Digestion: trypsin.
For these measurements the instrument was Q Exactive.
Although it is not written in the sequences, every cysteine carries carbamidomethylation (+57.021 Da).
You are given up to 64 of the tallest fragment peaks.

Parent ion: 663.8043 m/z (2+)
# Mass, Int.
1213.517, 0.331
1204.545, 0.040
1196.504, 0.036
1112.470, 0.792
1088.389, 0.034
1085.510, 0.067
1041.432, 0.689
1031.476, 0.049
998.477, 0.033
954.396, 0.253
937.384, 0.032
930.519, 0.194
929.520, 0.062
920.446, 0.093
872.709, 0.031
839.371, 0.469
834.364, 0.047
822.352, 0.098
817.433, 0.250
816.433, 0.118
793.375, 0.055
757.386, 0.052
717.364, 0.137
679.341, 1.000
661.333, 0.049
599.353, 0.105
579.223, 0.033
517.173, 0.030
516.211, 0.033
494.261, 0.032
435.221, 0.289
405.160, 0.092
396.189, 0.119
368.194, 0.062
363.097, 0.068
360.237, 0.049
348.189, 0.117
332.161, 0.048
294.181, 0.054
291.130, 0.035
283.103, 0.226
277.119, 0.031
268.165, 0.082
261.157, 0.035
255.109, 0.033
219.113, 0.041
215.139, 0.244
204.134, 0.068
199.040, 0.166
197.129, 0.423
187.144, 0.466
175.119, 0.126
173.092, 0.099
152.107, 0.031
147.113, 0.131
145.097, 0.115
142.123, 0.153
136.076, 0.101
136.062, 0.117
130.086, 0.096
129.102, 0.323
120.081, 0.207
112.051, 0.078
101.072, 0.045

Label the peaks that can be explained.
{"y(1)+": 147.113, "y(2)+": 261.157, "y(3)+": 348.189, "y(4)+": 435.221, "y(6)+": 679.341, "y(7)+": 839.371, "y(8)+": 954.396, "y(9)+": 1041.432, "y(10)+": 1112.470, "y(11)+": 1213.517, "b(2)+": 215.139, "y(1)-H2O+": 129.102, "y(1)-NH3+": 130.086, "y(6)-H2O+": 661.333, "y(7)-NH3+": 822.352, "b(2)-H2O+": 197.129, "b(3)-H2O+": 268.165, "a(2)+": 187.144, "int. TA-CO": 145.097, "int. TA": 173.092, "int. PFS": 332.161, "int. SDC": 363.097, "int. CPF": 405.160, "imm F": 120.081}

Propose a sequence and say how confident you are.
* ITASDCPFSSNK (prob. 99%)

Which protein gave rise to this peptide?
alpha-L-fucosidase (FUT82_11665, A0AAE6IUS6, Treponema phagedenis), residues 149 to 160; the same sequence is also encoded elsewhere (other genes: 1).

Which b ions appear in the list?
b2.

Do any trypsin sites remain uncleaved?
Count: 0.

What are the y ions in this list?
y1, y2, y3, y4, y6, y7, y8, y9, y10 and y11.